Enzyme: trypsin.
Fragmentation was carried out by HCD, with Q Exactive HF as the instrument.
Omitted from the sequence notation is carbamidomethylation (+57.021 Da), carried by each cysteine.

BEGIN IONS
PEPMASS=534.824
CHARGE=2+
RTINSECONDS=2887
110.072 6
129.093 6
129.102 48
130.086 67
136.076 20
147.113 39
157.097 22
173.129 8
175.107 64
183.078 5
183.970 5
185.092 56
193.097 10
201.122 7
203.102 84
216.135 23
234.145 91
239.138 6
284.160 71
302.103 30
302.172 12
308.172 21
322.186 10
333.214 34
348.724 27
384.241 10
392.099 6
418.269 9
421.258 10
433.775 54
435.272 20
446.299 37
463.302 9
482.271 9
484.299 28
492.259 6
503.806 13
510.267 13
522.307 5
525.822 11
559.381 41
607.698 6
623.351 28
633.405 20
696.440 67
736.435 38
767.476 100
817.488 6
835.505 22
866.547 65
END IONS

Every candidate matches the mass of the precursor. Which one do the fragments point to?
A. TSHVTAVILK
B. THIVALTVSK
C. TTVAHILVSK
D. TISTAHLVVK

Choose C, TTVAHILVSK.

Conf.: 99%
Peaks accounted for:
immonium H: 110.072
y1-H2O: 129.102
y1-NH3: 130.086
y1: 147.113
TV-CO internal: 173.129
a2: 175.107
b2-H2O: 185.092
TV internal: 201.122
b2: 203.102
y2-H2O: 216.135
y2: 234.145
b3-H2O: 284.160
b3: 302.172
VAH internal: 308.172
AHI internal: 322.186
y3: 333.214
y6^2: 348.724
y7^2: 384.241
VAHI internal: 421.258
y8^2: 433.775
AHIL internal: 435.272
y4: 446.299
HILV internal: 463.302
a5: 482.271
y9^2: 484.299
b5-H2O: 492.259
b5: 510.267
p-H2O^2: 525.822
y5: 559.381
b6: 623.351
y6: 696.440
b7: 736.435
y7: 767.476
b8-H2O: 817.488
b8: 835.505
y8: 866.547